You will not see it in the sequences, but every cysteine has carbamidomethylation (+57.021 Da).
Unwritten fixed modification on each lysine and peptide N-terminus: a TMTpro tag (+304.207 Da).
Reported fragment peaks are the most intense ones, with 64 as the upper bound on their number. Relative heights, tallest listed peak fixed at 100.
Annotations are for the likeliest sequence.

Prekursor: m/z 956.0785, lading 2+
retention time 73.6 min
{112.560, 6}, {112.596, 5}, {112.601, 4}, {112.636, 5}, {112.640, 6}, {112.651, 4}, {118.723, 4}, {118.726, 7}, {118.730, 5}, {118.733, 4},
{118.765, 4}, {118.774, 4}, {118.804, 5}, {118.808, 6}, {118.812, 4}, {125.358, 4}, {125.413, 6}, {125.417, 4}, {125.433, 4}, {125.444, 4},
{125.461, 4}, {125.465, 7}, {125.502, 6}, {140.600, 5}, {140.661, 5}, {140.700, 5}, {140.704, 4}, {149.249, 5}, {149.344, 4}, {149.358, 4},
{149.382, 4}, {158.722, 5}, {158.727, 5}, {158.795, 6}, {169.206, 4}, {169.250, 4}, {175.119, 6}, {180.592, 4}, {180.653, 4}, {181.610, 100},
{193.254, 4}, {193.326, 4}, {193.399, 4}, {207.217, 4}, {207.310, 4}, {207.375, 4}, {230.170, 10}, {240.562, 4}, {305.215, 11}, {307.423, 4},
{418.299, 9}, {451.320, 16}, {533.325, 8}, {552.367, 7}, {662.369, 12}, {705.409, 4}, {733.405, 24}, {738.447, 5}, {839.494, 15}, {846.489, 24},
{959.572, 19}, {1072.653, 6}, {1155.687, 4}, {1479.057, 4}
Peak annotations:
ion	m/z
y1	451.320
y2	552.367
y3	738.447
y4	839.494
b1	418.299
b2	533.325
b3	662.369
b4	733.405
b5	846.489
b6	959.572
b7	1072.653
b8-H2O	1155.687
a4	705.409
tag ion	305.215
Candidates, best first:
  IDEAILITWTK | firm, 99%
Modifications: only the fixed ones
Error: +2.6 ppm
Protein: Hexokinase-1 (HK1, P19367)
Protein positions: 163-173
Order not fixed by the main ion series: none

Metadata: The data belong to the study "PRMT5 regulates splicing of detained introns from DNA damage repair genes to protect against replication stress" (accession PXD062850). Sample: Homo sapiens. Peptides were generated by digestion with trypsin. Instrument: Orbitrap Eclipse (fragmentation by HCD).